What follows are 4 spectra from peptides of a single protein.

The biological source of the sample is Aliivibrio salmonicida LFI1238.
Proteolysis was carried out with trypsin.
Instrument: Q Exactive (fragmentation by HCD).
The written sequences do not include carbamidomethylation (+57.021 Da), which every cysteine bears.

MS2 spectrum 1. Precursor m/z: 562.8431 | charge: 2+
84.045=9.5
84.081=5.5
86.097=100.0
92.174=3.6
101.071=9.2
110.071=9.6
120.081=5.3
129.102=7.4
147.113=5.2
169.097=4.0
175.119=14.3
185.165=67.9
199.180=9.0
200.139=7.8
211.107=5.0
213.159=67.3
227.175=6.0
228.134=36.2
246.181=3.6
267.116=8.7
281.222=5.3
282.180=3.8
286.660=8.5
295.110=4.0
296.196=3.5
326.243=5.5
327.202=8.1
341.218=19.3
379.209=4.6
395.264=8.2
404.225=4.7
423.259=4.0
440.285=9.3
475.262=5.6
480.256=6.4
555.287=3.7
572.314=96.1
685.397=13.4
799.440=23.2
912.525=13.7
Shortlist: {"VLLNLPAGTAR": "almost certain"}
Fragment ions:
175.119  y1
404.225  y4
475.262  y5
572.314  y6
286.660  y6(2+)
685.397  y7
799.440  y8
912.525  y9
213.159  b2
326.243  b3
440.285  b4
555.287  y6-NH3
423.259  b4-NH3
185.165  a2
169.097  PA internal
199.180  LL-CO internal
200.139  LN-CO internal
227.175  LL internal
228.134  LN internal
282.180  LPA internal
341.218  LLN internal
86.097  L/I immonium

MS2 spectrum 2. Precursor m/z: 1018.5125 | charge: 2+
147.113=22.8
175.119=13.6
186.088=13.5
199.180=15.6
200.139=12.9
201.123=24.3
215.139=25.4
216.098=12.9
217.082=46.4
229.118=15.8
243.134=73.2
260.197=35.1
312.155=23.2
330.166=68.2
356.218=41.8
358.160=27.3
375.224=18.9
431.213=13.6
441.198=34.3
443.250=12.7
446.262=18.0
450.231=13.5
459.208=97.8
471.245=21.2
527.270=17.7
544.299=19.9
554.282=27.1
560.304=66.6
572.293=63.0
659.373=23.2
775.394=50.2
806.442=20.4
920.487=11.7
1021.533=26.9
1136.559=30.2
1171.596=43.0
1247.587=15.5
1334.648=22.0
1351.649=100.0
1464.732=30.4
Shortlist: {"TDLELISQDTNFVNADLK": "almost certain"}
Fragment ions:
147.113  y1
260.197  y2
375.224  y3
446.262  y4
560.304  y5
659.373  y6
806.442  y7
920.487  y8
1021.533  y9
1136.559  y10
1351.649  y12
1464.732  y13
217.082  b2
330.166  b3
459.208  b4
572.293  b5
1247.587  y11-NH3
312.155  b3-H2O
441.198  b4-H2O
554.282  b5-H2O
431.213  a4
544.299  a5
186.088  NA internal
201.123  IS internal
215.139  LE-CO internal
216.098  SQ internal
229.118  DL internal
243.134  LE internal
356.218  LEL internal
358.160  DLE internal
443.250  ELIS internal
471.245  DLEL internal

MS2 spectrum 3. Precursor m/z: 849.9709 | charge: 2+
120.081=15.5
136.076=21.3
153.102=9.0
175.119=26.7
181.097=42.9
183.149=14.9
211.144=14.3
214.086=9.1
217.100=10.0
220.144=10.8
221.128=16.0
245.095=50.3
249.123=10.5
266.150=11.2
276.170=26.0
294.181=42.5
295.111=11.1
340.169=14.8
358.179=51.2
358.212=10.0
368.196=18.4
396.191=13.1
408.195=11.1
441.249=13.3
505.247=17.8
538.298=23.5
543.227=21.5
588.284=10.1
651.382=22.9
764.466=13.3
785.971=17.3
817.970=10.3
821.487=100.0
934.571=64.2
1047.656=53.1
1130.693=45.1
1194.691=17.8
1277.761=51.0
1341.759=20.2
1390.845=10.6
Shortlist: {"M[Oxidation]PLFM[Oxidation]LLGLLSYLR": "almost certain"}
Fragment ions:
175.119  y1
538.298  y4
651.382  y5
764.466  y6
821.487  y7
934.571  y8
1047.656  y9
1194.691  y10
1341.759  y11
245.095  b2
358.179  b3
505.247  b4
1130.693  y10-CH4SO
1277.761  y11-CH4SO
1390.845  y12-CH4SO
181.097  b2-CH4SO
294.181  b3-CH4SO
340.169  b3-H2O
441.249  b4-CH4SO
588.284  b5-CH4SO
217.100  a2
817.970  precursor-CH4SO(2+)
183.149  PL-CO internal
211.144  PL internal
295.111  FM[Oxidation] internal
358.212  PLF internal
408.195  LFM[Oxidation] internal
120.081  F immonium
136.076  Y immonium

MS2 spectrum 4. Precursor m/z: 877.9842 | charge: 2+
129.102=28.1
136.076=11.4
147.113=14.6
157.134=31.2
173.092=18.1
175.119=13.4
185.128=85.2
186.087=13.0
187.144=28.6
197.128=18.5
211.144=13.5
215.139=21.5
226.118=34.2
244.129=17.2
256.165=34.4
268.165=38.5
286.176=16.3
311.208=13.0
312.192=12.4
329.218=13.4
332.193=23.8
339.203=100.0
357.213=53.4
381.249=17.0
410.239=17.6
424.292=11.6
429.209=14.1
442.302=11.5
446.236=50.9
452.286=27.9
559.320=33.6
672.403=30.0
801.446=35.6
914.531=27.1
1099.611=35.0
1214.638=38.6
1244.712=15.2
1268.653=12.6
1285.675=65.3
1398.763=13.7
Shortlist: {"LAATIADGQIELLNGQK": "almost certain"}
Fragment ions:
147.113  y1
332.193  y3
446.236  y4
559.320  y5
672.403  y6
801.446  y7
914.531  y8
1099.611  y10
1214.638  y11
1285.675  y12
1398.763  y13
185.128  b2
256.165  b3
357.213  b4
129.102  y1-H2O
429.209  y4-NH3
1268.653  y12-NH3
339.203  b4-H2O
452.286  b5-H2O
157.134  a2
329.218  a4
173.092  AT internal
186.087  GQ internal
187.144  TI-CO internal
197.128  TI-H2O internal
215.139  TI internal
226.118  AAT-H2O internal
244.129  AAT internal
268.165  ATI-H2O internal
286.176  ATI internal

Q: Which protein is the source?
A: Lipoprotein (VSAL_I2040, B6EHR3).

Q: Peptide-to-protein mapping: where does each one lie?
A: TDLELISQDTNFVNADLK (128-145), VLLNLPAGTAR (340-350), LAATIADGQIELLNGQK (403-419), MPLFMLLGLLSYLR (420-433).

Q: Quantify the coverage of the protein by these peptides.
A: Together they cover 60 out of 433 residues (14%).